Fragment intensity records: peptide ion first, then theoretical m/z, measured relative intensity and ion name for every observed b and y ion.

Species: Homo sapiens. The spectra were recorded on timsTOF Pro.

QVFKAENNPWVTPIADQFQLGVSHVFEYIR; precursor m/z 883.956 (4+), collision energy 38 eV
[288.203:41.7] "y2";
[466.235:51.7] "b8++";
[514.762:65.4] "b9++";
[607.801:36.3] "b10++";
[657.336:47.8] "b11++";
[660.359:33.5] "y11++";
[703.377:52.7] "b6";
[707.859:47.2] "b12++";
[727.377:26.9] "y5";
[826.446:17.0] "y6";
[848.446:45.6] "b15++";
[919.465:57.7] "y15++";
[931.463:22.5] "b8";
[954.984:35.2] "y16++";
[1011.526:100.0] "y17++";
[1028.516:19.2] "b9";
[1050.537:28.0] "y8";
[1060.052:34.6] "y18++";
[1110.576:40.6] "y19++";
[1149.605:11.5] "y9";
[1160.110:27.5] "y20++";
[1206.627:25.8] "y10";
[1253.150:13.2] "y21++"

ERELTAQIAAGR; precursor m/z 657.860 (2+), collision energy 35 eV
[686.394:98.3] "y7";
[700.362:100.0] "b6";
[787.442:84.8] "y8";
[828.421:83.1] "b7";
[900.526:64.4] "y9";
[1083.579:32.2] "b10"

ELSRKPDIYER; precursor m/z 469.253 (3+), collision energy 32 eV
[304.162:45.2] "y2";
[467.225:66.3] "y3";
[486.267:43.3] "b4";
[580.309:100.0] "y4";
[582.312:34.4] "y9++";
[614.362:87.9] "b5";
[638.854:54.2] "y10++";
[695.336:18.5] "y5";
[792.389:22.9] "y6";
[920.484:43.9] "y7"

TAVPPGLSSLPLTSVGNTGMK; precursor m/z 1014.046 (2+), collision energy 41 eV
[607.287:99.0] "y6";
[636.372:61.8] "b7";
[793.387:70.6] "y8";
[810.436:32.3] "b9";
[923.520:84.3] "b10";
[1104.572:100.0] "y11";
[1391.720:24.5] "y14";
[1420.805:8.8] "b15"

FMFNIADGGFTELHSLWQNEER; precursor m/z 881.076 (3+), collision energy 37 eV
[217.106:25.3] "y3++";
[279.116:34.2] "b2";
[426.185:35.8] "b3";
[433.204:5.4] "y3";
[540.228:78.5] "b4";
[547.247:24.8] "y4";
[599.784:15.7] "y9++";
[653.312:56.9] "b5";
[656.326:17.3] "y10++";
[675.306:39.8] "y5";
[720.847:29.0] "y11++";
[724.349:11.5] "b6";
[771.371:19.0] "y12++";
[834.380:4.4] "b15++";
[839.376:13.8] "b7";
[844.905:23.4] "y13++";
[861.385:12.9] "y6";
[873.416:26.2] "y14++";
[901.926:41.7] "y15++";
[959.440:45.7] "y16++";
[974.469:13.6] "y7";
[994.958:100.0] "y17++";
[1051.500:43.8] "y18++";
[1061.501:22.0] "y8";
[1100.487:2.1] "b10";
[1108.522:52.0] "y19++";
[1169.533:2.3] "b20++";
[1182.056:44.7] "y20++";
[1198.560:12.2] "y9";
[1201.535:18.7] "b11";
[1247.576:17.6] "y21++";
[1330.577:11.9] "b12";
[1443.661:16.9] "b13";
[1541.734:7.7] "y12"

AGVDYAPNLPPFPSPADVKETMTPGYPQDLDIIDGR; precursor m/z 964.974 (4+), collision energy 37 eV
[232.140:22.3] "y2";
[571.296:79.2] "y10++";
[573.336:30.8] "y5";
[577.262:54.6] "b6";
[652.828:78.5] "y11++";
[674.314:58.4] "b7";
[729.865:68.5] "y13++";
[780.389:66.2] "y14++";
[788.357:41.5] "b8";
[801.446:52.3] "y7";
[901.441:26.9] "b9";
[916.473:7.7] "y8";
[1044.532:18.5] "y9";
[1141.585:58.4] "y10";
[1242.615:23.1] "b12";
[1358.652:100.0] "b26++";
[1426.700:63.9] "b14";
[1594.790:21.5] "b16"

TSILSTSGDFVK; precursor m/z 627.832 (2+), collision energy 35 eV
[302.171:96.6] "b3";
[565.298:100.0] "y5";
[652.330:52.3] "y6";
[753.378:40.9] "y7";
[840.410:62.5] "y8";
[953.494:46.6] "y9"

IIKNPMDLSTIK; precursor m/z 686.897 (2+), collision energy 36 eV
[448.277:100.0] "y4";
[469.313:58.5] "b4";
[676.388:57.7] "y6";
[812.433:47.1] "b7";
[904.481:86.2] "y8";
[1018.524:35.8] "y9";
[1146.619:56.1] "y10"

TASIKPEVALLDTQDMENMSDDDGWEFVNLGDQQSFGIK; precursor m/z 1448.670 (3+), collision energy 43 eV
[464.287:77.7] "y4";
[551.319:48.5] "y5";
[921.961:51.5] "b17++";
[979.484:79.6] "y9";
[1010.588:87.4] "b10";
[1092.568:81.5] "y10";
[1206.611:33.0] "y11";
[1446.631:79.6] "b26++";
[1452.748:100.0] "y13";
[1581.791:46.6] "y14"

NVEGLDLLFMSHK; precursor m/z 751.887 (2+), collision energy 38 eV
[371.204:90.4] "y3";
[513.267:51.9] "b5";
[628.294:50.0] "b6";
[649.313:100.0] "y5";
[741.378:80.8] "b7";
[762.397:81.7] "y6";
[875.481:82.7] "y7";
[990.508:55.8] "y8";
[1103.592:48.1] "y9";
[1132.571:8.7] "b10";
[1160.613:26.9] "y10";
[1289.656:36.5] "y11"